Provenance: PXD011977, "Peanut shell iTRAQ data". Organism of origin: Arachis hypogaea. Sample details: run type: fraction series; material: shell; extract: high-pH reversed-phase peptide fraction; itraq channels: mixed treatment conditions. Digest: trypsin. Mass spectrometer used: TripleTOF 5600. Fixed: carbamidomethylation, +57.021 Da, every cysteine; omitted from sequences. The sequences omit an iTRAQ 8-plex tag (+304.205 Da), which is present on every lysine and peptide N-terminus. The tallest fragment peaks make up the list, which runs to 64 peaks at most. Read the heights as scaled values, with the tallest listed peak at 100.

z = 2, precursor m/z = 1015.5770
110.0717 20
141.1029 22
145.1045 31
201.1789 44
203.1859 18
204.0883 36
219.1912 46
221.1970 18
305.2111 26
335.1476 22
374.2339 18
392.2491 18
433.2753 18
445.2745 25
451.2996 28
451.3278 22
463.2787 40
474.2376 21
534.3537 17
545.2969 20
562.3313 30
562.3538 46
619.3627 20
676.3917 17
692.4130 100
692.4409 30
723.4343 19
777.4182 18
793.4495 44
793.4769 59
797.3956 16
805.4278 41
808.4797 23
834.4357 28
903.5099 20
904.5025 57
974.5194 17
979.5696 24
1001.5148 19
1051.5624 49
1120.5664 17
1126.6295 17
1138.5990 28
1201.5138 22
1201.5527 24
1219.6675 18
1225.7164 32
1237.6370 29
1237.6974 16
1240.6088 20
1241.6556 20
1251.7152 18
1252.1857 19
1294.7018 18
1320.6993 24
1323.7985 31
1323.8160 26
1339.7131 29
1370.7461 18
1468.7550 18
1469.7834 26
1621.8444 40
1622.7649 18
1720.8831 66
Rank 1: SAVGGEVFSVTPSGK [near certain]
Chemical formula: C76[13C]14H148N22[15N]2O28
Theoretical neutral mass: 2029.1305 Da
Matched intensity: 40%
Backbone bonds with an ion: 11 of 14
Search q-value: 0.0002
Protein match: 5'-nucleotidase domain-containing protein (Ahy_A01g000554, A0A445EKR7)
Residues whose order the peaks leave open: P12-K15
Interpreted peaks: 305.21 [tag ion], 392.25 [b_1], 445.27 [b_2-H2O], 463.28 [b_2], 534.35 [a_3], 562.35 [b_3], 619.36 [b_4], 676.39 [b_5], 692.41 [y_4], 793.48 [y_5], 805.43 [b_6], 904.50 [b_7], 979.57 [y_7], 1051.56 [b_8], 1126.63 [y_8], 1138.60 [b_9], 1219.67 [b_10-H2O], 1225.72 [y_9], 1237.70 [b_10], 1320.70 [b_11-H2O], 1621.84 [y_14-NH3]